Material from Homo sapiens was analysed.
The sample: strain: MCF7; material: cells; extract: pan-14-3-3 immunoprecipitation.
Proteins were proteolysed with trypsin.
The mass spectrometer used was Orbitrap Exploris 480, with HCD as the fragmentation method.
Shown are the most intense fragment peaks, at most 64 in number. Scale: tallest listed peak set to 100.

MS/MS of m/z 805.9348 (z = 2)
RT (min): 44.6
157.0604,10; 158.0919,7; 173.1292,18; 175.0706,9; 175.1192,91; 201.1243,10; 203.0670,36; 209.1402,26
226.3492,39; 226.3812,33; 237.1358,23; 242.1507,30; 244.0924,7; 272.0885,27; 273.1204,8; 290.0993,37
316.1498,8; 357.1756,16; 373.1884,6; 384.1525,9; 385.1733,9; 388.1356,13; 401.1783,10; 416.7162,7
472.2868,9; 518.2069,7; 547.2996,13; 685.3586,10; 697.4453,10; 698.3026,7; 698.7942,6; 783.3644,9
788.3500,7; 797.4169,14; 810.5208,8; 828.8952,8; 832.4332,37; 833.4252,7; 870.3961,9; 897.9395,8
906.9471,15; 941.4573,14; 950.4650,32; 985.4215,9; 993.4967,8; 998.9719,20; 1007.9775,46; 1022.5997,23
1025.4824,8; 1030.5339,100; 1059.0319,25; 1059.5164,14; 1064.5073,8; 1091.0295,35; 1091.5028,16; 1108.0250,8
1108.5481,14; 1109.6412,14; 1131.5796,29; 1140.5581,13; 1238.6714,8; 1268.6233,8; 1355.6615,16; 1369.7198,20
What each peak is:
m/z 158.0919: y1-NH3
m/z 175.1192: y1
m/z 242.1507: b2
m/z 373.1884: b3
m/z 472.2868: y4
m/z 685.3586: y12²⁺
m/z 697.4453: y6
m/z 797.4169: parent-NH3²⁺
m/z 810.5208: y7
m/z 1022.5997: y9
m/z 1109.6412: y10
m/z 1238.6714: y11
m/z 1369.7198: y12
Best candidate: LQMESPDLPKPLSR [0.99]
Mods: none
Formula: C70H119N19O22S
Calculated mass: 1609.8498 Da
Precursor mass error: +3.3 ppm
From protein: Cyclin-dependent kinase 18 (CDK18, Q07002)
Residues: 113-126
Precursor neutral mass: 1609.855 Da
Order taken from the database: L1-Q2, P6-D7, P9-K10, P11-S13